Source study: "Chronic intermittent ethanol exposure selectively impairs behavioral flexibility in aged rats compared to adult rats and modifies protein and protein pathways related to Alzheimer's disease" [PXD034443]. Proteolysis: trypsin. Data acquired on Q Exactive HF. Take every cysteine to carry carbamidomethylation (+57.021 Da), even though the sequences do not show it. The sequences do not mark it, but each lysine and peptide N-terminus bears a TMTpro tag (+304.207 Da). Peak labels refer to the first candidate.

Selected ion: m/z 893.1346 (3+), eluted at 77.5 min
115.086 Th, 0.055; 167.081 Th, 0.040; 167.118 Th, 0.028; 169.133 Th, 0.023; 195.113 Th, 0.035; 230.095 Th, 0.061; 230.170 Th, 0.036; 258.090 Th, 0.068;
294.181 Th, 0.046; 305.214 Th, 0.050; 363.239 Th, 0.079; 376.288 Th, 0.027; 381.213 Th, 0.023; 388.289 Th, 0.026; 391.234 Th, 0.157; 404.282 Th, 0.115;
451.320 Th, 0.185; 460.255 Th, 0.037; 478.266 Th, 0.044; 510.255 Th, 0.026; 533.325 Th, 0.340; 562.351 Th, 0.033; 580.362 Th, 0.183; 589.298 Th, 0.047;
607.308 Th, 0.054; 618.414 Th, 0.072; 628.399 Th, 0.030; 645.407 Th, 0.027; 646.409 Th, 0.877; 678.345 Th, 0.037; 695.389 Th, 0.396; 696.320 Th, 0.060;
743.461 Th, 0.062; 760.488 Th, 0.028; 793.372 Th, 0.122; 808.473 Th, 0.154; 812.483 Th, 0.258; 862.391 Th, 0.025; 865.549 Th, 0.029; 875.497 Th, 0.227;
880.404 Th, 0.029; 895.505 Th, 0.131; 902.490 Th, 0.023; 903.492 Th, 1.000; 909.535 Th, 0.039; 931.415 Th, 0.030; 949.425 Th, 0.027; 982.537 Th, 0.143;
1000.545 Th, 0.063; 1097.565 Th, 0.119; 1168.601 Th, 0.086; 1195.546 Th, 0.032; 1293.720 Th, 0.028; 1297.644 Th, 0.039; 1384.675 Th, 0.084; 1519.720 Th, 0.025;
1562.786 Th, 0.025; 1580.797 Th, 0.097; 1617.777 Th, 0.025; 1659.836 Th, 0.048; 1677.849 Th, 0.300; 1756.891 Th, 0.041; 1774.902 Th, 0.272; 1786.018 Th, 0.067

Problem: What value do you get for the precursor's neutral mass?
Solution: M = (m/z − 1.00728) × 3 = 2676.382 Da.

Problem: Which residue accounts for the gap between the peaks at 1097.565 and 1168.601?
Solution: The match is alanine (A): gap 71.036, residue mass 71.037.

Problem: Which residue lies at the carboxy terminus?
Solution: Lysine, K.

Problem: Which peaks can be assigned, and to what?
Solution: 167.118: PP-CO internal, 195.113: PP internal, 230.095: PC-CO internal, 258.090: PC internal, 294.181: PPV internal, 305.214: whole tag, 376.288: a1, 381.213: PPVS internal, 391.234: PPPV internal, 404.282: b1, 451.320: y1, 478.266: PPPVS internal, 510.255: PPVSE internal, 533.325: b2, 562.351: y2-H2O, 580.362: y2, 607.308: PPPVSE internal, 618.414: a3, 628.399: b3-H2O, 646.409: b3, 695.389: y3, 743.461: b4, 808.473: y4, 875.497: a5, 895.505: y5, 903.492: b5, 982.537: y6, 1000.545: b6, 1097.565: y7, 1168.601: y8, 1293.720: b9, 1297.644: y9, 1384.675: y10, 1562.786: y12-H2O, 1580.797: y12, 1659.836: y13-H2O, 1677.849: y13, 1756.891: y14-H2O, 1774.902: y14

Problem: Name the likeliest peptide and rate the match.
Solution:
1. VEIPCPPPVSEADSSIDEK | 0.99